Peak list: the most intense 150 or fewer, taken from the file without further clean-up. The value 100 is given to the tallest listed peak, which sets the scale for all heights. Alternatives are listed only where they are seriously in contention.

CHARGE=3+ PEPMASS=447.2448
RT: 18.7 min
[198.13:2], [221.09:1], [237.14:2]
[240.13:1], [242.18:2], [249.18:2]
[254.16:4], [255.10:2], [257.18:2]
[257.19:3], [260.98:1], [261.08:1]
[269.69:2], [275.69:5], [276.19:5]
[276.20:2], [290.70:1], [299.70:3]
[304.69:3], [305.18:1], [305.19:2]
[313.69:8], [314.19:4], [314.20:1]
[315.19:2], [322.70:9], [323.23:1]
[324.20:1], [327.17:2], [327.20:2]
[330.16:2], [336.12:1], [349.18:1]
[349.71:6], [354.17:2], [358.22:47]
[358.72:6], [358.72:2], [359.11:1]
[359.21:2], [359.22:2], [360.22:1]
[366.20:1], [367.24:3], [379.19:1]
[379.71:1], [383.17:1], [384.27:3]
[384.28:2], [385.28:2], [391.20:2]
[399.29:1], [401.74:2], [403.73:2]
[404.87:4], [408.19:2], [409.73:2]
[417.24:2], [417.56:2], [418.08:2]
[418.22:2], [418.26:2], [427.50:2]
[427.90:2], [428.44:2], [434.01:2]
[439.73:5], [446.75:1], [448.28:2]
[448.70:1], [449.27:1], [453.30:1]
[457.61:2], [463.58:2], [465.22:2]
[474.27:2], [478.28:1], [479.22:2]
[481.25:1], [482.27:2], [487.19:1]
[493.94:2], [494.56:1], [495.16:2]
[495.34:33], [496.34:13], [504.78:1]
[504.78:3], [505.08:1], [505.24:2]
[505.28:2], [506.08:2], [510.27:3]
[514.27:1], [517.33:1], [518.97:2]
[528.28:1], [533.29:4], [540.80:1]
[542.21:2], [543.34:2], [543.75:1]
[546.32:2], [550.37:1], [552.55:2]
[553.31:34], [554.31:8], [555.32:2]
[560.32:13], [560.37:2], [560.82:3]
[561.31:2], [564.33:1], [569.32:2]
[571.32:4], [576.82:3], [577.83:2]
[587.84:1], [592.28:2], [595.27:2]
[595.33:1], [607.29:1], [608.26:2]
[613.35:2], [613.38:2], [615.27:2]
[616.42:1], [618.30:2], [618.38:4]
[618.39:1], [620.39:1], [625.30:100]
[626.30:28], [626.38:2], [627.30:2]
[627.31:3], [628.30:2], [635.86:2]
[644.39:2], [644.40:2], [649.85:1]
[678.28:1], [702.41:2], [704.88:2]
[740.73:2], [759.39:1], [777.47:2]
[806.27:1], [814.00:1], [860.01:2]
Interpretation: [-17.0265]-QLERDPRIKMA, 99%
Mods: cyclisation to pyroglutamate on the N-terminus
Calculated mass: 1338.7078 Da
Precursor mass error: +3.6 ppm
Bonds covered: 6 of 10
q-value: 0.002
Protein match: Neuroendocrine convertase 2 (Pcsk2, P21661)
Organism: Mus musculus
Residues the ladder does not order: Q1-E3, I8-K9, M10-A11
Explained peaks: {"221.09": "y2", "254.16": "PR internal", "349.71": "y6-NH3^2+", "354.17": "b3", "358.22": "y6^2+", "358.72": "y6^2+ isotope", "358.72": "y6^2+ isotope", "359.21": "y6^2+ 2nd isotope", "439.73": "b7^2+", "482.27": "a4", "495.34": "PRIK internal", "496.34": "PRIK internal isotope", "510.27": "b4", "560.32": "b9^2+", "607.29": "b5-H2O", "618.38": "y5", "625.30": "b5", "626.30": "b5 isotope", "626.38": "PRIKM internal", "627.30": "b5 2nd isotope", "628.30": "b5 3rd isotope"}

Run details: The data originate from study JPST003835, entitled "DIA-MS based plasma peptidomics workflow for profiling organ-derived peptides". Origin (species): Mus musculus. Endogenous peptide extraction from mouse plasma (6 µL equivalent) and organs (400 µg equivalent); timsTOF HT LC-MS with DDA and DIA acquisition; some liver DDA runs compare precursor charge ranges 1-5 and 2-5. Recorded for this sample: material: pancreas; extract: endogenous peptide extract. Peptides analyzed as is, no protease digest. Acquired on timsTOF HT.